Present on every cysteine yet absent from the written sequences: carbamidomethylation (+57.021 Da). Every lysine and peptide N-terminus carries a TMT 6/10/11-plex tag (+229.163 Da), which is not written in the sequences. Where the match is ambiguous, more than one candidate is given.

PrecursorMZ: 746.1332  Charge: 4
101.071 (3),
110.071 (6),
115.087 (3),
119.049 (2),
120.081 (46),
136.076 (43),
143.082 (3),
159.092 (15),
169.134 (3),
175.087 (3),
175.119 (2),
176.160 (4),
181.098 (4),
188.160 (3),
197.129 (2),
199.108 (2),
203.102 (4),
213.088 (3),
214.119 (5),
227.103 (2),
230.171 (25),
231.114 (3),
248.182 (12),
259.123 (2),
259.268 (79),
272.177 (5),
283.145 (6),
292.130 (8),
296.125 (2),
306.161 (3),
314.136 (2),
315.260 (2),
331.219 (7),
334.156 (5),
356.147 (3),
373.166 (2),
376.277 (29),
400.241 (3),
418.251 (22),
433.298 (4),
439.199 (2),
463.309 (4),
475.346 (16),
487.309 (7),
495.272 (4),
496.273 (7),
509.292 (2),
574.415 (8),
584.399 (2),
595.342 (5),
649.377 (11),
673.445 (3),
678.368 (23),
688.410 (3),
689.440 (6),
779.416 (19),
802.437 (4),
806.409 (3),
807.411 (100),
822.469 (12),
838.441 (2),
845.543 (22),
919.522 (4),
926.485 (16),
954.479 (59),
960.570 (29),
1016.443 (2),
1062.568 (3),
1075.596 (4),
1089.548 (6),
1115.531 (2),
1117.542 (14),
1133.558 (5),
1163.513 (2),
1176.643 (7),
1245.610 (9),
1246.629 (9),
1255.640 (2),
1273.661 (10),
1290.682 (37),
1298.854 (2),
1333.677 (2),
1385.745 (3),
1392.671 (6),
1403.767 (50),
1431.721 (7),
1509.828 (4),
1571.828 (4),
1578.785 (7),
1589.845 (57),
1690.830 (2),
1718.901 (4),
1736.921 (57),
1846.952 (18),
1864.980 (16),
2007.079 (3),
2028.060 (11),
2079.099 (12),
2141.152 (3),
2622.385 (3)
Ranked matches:
1. TSPYEFYQFWINTDDRDVVK, probability 99%
Elemental formula: C133[13C]8H203N29[15N]2O40
Theoretical neutral mass: 2980.5013 Da
Precursor mass error: +0.8 ppm
Matched intensity: 71%
Bonds covered: 18 of 19
Protein: Tyrosine--tRNA ligase 1 (tyrS1, P22326)
Residues: 248-267
Observed mass: 2980.504 Da
Order not shown by the fragments: P3-Y4
Fragment matches:
b5	807.411
b6	954.479
y11	1589.845
y12	1736.921
y10	1403.767
F immonium	120.081
Y immonium	136.076
y9	1290.682
y1	376.277
y6	960.570
whole tag	230.171
b4	678.368
y5	845.543
b2	418.251
a5	779.416
y2	475.346
y13	1864.980
a6	926.485
W immonium	159.092
b7	1117.542
y14	2028.060
y9-NH3	1273.661
b8	1245.610
internal YQ	292.130
y3	574.415
a3	487.309
b1	331.219
y8	1176.643
a7	1089.548
y4	689.440
b9	1392.671
internal FW	334.156
y7	1075.596
y12-H2O	1718.901
Q immonium	101.071
internal FW-CO	306.161
b2-H2O	400.241
internal FYQ	439.199

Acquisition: The sample originates from Bacillus subtilis PY79. The peptides result from digestion with trypsin. Instrument: Orbitrap Fusion.